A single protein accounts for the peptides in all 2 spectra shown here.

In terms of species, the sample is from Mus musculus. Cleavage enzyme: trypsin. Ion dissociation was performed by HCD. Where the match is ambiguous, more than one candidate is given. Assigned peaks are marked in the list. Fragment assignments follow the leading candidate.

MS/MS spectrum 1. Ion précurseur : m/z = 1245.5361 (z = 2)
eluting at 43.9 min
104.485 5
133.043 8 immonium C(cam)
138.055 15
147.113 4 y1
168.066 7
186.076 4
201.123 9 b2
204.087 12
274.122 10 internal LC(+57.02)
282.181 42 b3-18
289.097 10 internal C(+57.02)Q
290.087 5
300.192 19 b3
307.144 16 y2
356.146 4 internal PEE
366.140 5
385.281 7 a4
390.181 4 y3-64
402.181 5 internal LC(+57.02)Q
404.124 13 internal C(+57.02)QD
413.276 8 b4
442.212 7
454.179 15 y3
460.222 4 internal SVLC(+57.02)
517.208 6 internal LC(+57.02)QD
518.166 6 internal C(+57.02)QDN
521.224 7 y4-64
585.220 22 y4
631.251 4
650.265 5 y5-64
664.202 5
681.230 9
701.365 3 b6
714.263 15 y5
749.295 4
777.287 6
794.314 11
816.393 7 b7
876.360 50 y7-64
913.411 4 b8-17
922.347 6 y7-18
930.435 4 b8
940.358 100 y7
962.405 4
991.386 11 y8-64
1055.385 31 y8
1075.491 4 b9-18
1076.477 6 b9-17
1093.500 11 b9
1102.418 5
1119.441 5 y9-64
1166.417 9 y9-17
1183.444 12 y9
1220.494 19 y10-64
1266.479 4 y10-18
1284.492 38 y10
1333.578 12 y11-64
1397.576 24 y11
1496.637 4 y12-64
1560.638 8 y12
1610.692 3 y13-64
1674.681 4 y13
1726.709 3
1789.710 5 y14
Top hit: LSVLC(+57.02)QDNYLTQDPEEMM(+15.99)C(+57.02)K (confident)

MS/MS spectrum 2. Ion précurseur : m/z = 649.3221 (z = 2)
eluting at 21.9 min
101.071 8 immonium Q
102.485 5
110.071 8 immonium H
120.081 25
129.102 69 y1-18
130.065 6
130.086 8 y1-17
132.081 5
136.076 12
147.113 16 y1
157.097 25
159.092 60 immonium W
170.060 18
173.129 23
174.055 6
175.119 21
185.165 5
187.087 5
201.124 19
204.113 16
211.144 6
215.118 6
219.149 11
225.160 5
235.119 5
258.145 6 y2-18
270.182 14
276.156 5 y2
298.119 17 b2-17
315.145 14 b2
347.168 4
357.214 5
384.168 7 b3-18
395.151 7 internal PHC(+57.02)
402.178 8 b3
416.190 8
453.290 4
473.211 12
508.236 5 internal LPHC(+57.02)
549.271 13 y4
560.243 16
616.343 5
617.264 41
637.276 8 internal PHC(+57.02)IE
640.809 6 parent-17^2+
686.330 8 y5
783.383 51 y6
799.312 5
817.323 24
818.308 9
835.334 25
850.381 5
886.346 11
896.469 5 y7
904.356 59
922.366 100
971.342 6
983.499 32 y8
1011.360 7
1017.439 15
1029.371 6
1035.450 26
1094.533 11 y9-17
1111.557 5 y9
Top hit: WQSLPHC(+57.02)IEK (confident)

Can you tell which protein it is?
Complement factor H-related protein C (Cfhr4, Q0KHD3).

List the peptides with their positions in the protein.
LSVLCQDNYLTQDPEEMMCK (536-555), WQSLPHCIEK (559-568).

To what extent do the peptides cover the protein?
covered=30; length=879 residues; coverage=3%